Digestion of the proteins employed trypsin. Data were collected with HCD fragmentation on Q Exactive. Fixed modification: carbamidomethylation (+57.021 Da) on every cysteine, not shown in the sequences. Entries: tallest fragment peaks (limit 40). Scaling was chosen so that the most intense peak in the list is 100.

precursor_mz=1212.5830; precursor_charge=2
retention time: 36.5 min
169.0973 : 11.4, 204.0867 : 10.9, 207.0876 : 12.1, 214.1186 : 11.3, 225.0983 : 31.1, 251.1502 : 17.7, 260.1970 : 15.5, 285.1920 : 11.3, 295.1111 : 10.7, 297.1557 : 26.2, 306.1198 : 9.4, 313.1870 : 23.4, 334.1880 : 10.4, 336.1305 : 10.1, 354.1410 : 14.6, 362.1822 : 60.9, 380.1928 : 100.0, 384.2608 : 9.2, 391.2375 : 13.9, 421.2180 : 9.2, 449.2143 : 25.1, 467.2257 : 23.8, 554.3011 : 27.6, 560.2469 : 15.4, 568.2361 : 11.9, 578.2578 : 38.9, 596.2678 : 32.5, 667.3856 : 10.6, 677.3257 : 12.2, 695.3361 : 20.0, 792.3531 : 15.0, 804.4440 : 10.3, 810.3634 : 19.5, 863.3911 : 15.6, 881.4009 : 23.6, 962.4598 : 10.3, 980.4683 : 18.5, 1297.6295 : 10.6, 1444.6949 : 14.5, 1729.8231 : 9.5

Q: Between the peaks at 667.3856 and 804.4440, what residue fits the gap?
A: The peaks are 137.0584 apart, matching histidine (H) with residue mass 137.0589.

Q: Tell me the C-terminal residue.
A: Lysine, symbol K.

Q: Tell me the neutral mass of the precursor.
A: A neutral mass of 2423.151 Da follows from (m/z − 1.00728) × 2.

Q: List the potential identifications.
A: ELHSEVDAVFSYENHLYMIK (near certain, 99%)

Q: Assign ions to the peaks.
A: int. HS-18 at 207.0876; int. HS at 225.0983; int. LH at 251.1502; y2 at 260.1970; int. YM at 295.1111; int. HSE-18 at 336.1305; int. HSE at 354.1410; b3-18 at 362.1822; b3 at 380.1928; y3 at 391.2375; b4-18 at 449.2143; b4 at 467.2257; y4 at 554.3011; b5-18 at 578.2578; b5 at 596.2678; y5 at 667.3856; b6-18 at 677.3257; b6 at 695.3361; b7-18 at 792.3531; y6 at 804.4440; b7 at 810.3634; b8-18 at 863.3911; b8 at 881.4009; b9-18 at 962.4598; b9 at 980.4683; y10 at 1297.6295; y11 at 1444.6949; y14 at 1729.8231

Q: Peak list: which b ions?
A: b3, b4, b5, b6, b7, b8 and b9.